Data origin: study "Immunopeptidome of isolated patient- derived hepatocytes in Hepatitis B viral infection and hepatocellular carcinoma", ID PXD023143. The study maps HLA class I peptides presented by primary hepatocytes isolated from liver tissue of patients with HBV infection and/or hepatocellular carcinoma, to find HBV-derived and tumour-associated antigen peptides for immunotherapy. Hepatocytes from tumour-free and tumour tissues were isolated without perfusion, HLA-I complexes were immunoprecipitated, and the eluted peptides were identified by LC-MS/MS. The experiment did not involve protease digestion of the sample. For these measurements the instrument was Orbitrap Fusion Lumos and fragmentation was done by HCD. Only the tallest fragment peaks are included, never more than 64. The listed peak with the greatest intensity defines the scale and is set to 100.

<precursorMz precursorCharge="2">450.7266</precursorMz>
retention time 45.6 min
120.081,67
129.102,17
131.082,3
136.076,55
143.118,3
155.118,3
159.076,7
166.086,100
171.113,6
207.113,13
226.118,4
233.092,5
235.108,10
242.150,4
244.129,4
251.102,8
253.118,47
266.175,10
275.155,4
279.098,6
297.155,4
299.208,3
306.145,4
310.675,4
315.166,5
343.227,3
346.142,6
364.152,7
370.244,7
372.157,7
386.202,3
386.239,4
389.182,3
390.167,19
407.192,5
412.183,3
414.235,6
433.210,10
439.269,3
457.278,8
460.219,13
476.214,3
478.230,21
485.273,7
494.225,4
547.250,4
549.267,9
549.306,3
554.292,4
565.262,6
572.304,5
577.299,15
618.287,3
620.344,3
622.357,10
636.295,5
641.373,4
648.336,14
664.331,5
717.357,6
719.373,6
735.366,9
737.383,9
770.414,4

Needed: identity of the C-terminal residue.
F = phenylalanine.

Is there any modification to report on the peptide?
No, none to report.

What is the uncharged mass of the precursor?
899.439 Da. Working: subtract the proton mass 1.00728 from the m/z, then multiply by 2.

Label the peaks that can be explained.
y1+ +F	166.086
y2+ +S	253.118
y6+	622.357
y7+ +D	737.383
b2+ +YD	279.098
b3+ +K	407.192
b4+ +A	478.230
b5+ +V	577.299
b6+ +A	648.336
b7+ +S	735.366
y2-H2O+	235.108
y3-H2O+	306.145
y7-H2O+	719.373
b3-H2O+	389.182
b3-NH3+	390.167
b4-H2O+	460.219
b7-H2O+	717.357
a2+	251.102
a5+	549.306
a6+	620.344
int. AS-CO	131.082
int. AV-CO	143.118
int. AS	159.076
int. AV	171.113
int. AVA	242.150
int. DK	244.129
int. KAV	299.208
int. DKA	315.166
int. KAVA	370.244
int. DKAV	414.235
Imm-F	120.081
Imm-Y	136.076

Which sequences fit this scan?
YDKAVASF (99%)

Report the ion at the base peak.
m/z 166.086 is identified as y1+, representing the last residue (F), charge 1+.

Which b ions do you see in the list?
b2, b3, b4, b5, b6 and b7.

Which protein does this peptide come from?
Survival motor neuron protein (SMN1, Q16637), residues 43 to 50.

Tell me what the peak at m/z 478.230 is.
For m/z 478.230, the assignment is b4+: the first 4 residues (YDKA), charge 1+.